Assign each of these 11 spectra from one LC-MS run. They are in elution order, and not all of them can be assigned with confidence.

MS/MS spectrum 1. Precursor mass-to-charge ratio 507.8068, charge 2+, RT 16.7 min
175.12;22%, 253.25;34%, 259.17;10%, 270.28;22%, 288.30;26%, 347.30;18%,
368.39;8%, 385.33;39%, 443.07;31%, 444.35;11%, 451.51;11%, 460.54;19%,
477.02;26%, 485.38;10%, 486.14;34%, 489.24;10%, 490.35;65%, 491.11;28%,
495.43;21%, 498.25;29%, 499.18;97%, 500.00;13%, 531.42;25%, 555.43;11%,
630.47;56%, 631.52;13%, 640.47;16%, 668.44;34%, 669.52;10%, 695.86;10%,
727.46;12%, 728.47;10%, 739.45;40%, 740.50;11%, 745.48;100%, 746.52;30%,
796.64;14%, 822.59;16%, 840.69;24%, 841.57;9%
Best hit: LRDVAIATR 99%
Fragment annotation: y7 = 745.48, p-H2O^2 = 499.18, y6 = 630.47, b7 = 739.45, b3 = 385.33, b2-NH3 = 253.25, b6 = 668.44, y7 isotope = 746.52, y5 = 531.42, b8 = 840.69, y1 = 175.12, b2 = 270.28, y3 = 347.30, a6 = 640.47, b8-H2O = 822.59, y6 isotope = 631.52, y7-H2O = 727.46, y8^2 = 451.51, b7 isotope = 740.50, b5 = 555.43, b6 isotope = 669.52, b8 isotope = 841.57

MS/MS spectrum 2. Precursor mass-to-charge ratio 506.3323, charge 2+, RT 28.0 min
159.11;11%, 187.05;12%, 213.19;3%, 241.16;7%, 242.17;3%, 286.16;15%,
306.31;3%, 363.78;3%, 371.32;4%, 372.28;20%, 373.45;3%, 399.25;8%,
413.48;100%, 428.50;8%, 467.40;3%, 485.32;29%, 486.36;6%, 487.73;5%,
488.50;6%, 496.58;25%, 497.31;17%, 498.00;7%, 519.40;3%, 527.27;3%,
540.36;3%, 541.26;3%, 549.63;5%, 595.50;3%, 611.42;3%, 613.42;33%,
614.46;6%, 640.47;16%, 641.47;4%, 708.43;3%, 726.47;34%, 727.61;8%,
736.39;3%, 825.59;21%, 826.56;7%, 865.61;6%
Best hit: SVVIKIPQK 99%
Fragment annotation: y7^2 = 413.48, y6 = 726.47, y5 = 613.42, y4 = 485.32, y7 = 825.59, y3 = 372.28, p-H2O^2 = 497.31, b6 = 640.47, b3 = 286.16, b2 = 187.05, a2 = 159.11, b4 = 399.25, y6 isotope = 727.61, y7 isotope = 826.56, b8 = 865.61, y4 isotope = 486.36, y5 isotope = 614.46, a4 = 371.32, b6 isotope = 641.47, y6^2 = 363.78, y5-H2O = 595.50, b5 = 527.27, y4-H2O = 467.40, y3 isotope = 373.45

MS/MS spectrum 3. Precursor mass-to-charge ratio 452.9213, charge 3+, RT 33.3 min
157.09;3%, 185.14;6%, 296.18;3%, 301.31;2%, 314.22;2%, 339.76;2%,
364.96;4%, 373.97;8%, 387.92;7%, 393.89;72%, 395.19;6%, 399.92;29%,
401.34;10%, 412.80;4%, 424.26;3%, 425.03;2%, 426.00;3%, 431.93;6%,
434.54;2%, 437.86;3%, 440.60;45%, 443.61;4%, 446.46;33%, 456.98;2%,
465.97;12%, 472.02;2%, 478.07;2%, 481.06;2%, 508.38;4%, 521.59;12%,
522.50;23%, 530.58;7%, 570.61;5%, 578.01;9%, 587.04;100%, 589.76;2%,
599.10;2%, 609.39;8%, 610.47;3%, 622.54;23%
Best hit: LAELEAENAKLR 99%
Fragment annotation: y10^2 = 587.04, y9^2 = 522.50, y11^2 = 622.54, y8^2 = 465.97, y7^2 = 401.34, y10-H2O^2 = 578.01, b2 = 185.14, b3-H2O = 296.18

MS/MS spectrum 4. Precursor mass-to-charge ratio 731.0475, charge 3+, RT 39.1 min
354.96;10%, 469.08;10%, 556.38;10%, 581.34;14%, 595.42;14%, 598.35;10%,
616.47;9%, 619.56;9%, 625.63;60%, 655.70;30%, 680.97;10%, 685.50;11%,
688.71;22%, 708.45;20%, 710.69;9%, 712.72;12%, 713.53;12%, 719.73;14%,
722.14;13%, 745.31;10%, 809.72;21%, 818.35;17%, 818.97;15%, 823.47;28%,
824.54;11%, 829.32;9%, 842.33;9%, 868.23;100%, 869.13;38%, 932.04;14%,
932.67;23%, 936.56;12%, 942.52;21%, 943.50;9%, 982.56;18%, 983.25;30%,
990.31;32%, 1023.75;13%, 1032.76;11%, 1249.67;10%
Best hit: GAVTKVEQEPSEIDLYREK 99%
Fragment annotation: y14^2 = 868.23, y10^2 = 625.63, y16^3 = 655.70, y6 = 823.47, y17^3 = 688.71, b9 = 942.52, y5 = 708.45, y16^2 = 982.56, y13^2 = 818.35, y4 = 595.42, y15^2 = 932.04, y7 = 936.56, y6 isotope = 824.54, b7 = 685.50, y11-H2O^2 = 680.97, y10 = 1249.67, y7^2 = 469.08, y5^2 = 354.96, b6 = 556.38, b9 isotope = 943.50, b12-H2O^2 = 619.56, y10-H2O^2 = 616.47

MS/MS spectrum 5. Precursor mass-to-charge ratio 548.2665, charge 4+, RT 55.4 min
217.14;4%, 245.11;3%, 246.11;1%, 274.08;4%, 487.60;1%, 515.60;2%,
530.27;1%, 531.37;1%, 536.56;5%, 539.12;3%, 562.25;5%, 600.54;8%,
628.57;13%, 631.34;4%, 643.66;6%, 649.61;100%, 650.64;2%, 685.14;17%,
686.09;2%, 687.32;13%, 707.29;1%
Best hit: MIFDGQNEMHNTLKELNR 90%
Fragment annotation: y16^3 = 649.61, y17^3 = 687.32, y10^2 = 628.57, y15^3 = 600.54, a2 = 217.14, b2 = 245.11

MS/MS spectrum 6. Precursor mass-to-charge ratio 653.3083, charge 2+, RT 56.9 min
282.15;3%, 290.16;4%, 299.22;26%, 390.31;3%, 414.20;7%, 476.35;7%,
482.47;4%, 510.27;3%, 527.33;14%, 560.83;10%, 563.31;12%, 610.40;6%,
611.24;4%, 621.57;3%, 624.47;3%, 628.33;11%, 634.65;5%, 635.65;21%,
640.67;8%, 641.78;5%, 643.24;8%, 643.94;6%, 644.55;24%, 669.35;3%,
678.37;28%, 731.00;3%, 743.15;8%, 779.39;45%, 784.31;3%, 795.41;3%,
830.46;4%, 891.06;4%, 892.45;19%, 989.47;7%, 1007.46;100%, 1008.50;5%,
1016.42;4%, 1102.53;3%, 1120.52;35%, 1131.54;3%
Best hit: NAIDLTDSWDR 99%
Fragment annotation: y8 = 1007.46, y6 = 779.39, y9 = 1120.52, y5 = 678.37, b3 = 299.22, p-H2O^2 = 644.55, y7 = 892.45, b5 = 527.33, y4 = 563.31, b6 = 628.33, y9^2 = 560.83, b4 = 414.20, y3 = 476.35, y8-H2O = 989.47, b6-H2O = 610.40, y8 isotope = 1008.50, b9 = 1016.42, b8 = 830.46, y2 = 290.16, b10 = 1131.54, b3-NH3 = 282.15, b5-NH3 = 510.27, y9-H2O = 1102.53, y6^2 = 390.31

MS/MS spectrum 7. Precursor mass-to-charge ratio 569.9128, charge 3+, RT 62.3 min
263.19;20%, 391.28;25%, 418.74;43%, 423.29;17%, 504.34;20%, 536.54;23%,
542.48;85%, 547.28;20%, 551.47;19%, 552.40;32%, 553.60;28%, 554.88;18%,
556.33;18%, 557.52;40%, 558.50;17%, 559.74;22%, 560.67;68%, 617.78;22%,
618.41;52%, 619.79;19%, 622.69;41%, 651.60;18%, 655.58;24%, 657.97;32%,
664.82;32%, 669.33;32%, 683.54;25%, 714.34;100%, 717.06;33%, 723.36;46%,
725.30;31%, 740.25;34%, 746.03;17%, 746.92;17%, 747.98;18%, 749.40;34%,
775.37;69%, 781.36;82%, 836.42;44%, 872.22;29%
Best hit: YVMSDEFSMDNLEK 99%
Fragment annotation: b13^2 = 781.36, y5 = 618.41, y12^2 = 723.36, y7 = 836.42, y7^2 = 418.74, y6 = 749.40, b12^2 = 717.06, y11^2 = 657.97, b6 = 725.30, b2 = 263.19

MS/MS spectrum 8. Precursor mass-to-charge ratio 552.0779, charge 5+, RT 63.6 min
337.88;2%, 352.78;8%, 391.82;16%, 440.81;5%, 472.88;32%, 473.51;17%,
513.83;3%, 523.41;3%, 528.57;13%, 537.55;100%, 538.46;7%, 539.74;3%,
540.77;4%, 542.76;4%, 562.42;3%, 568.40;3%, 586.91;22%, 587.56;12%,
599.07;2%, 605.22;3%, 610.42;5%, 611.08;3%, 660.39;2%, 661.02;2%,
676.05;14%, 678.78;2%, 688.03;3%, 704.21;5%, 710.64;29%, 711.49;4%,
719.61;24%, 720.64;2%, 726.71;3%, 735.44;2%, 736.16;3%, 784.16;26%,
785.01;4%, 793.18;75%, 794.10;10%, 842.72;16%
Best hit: KPNQEVSAHDIMSFVEGNVAHYKR 90%
Fragment annotation: y9^2 = 537.55, b14^2 = 793.18, y8^2 = 472.88, b14-H2O^2 = 784.16, b13^2 = 719.61, y10^2 = 586.91, b15^2 = 842.72, b12^2 = 676.05

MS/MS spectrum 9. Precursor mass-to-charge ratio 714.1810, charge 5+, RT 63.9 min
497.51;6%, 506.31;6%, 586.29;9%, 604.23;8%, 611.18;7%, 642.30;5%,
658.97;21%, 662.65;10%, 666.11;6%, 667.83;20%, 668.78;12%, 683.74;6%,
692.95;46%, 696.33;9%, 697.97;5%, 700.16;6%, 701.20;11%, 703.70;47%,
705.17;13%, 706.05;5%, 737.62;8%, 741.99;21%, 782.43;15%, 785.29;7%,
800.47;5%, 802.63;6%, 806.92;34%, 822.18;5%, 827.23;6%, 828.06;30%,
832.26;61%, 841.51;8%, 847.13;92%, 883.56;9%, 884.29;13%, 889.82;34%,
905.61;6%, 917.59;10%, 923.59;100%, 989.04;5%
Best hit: LETPYPVTQGENQLHFTYLDTTGRPVIVIHK 90%
Fragment annotation: y24^3 = 923.59, y22^3 = 847.13, y23^3 = 889.82, y21^3 = 828.06, b7-H2O = 782.43, b6 = 701.20, b5-H2O = 586.29, b8-H2O or y23-H2O^3 = 883.56, b5 = 604.23, b7 = 800.47

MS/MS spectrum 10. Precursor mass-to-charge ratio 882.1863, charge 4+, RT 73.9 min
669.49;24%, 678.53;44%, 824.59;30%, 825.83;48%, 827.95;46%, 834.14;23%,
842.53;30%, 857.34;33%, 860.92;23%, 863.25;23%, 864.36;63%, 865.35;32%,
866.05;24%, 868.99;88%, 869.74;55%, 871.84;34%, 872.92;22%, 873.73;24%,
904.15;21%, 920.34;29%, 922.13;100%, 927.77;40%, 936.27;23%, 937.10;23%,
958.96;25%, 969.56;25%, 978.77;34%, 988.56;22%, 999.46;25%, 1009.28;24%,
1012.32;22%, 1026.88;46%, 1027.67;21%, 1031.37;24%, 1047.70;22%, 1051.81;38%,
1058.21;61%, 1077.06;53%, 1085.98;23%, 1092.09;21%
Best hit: HPMVSNFDLSNLNTITSGAAPLGEGLTHEVM[+15.9949]TR 60%
Fragment annotation: y18^2 = 922.13, y16^2 = 827.95, b12^2 = 678.53, y19^2 = 978.77, y17^2 = 871.84, b15^2 = 842.53, y21^2 = 1085.98

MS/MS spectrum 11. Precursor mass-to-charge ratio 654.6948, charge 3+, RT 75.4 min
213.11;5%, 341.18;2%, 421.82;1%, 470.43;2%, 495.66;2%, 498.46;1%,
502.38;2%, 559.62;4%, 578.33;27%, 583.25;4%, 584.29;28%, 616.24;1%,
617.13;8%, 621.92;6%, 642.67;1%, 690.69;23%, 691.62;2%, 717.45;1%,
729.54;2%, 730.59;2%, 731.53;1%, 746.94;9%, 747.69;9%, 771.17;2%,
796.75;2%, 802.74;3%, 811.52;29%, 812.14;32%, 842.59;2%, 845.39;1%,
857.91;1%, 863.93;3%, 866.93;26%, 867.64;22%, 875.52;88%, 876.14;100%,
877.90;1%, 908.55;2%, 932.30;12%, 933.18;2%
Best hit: VLQEIFDMEKNIELLK 99%
Fragment annotation: y14^2 = 875.52, y13^2 = 811.52, y14^3 = 584.29, y14-H2O^3 or y14-NH3^3 = 578.33, y14-NH3^2 or y14-H2O^2 = 866.93, y11^2 = 690.69, y15^2 = 932.30, y12^2 = 746.94, y10^2 or b10^2 = 617.13, y15^3 = 621.92, b2 = 213.11, y9^2 = 559.62, b5 = 583.25, b3 = 341.18

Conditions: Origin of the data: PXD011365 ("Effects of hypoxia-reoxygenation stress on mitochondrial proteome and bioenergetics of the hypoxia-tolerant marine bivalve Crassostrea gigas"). Organism of origin: Magallana gigas. Recorded for this sample: material: gill mitochondria. Proteolysis was carried out with trypsin. The fragmentation method was CID. Fragments were measured at unit resolution, so match them within 0.5 m/z.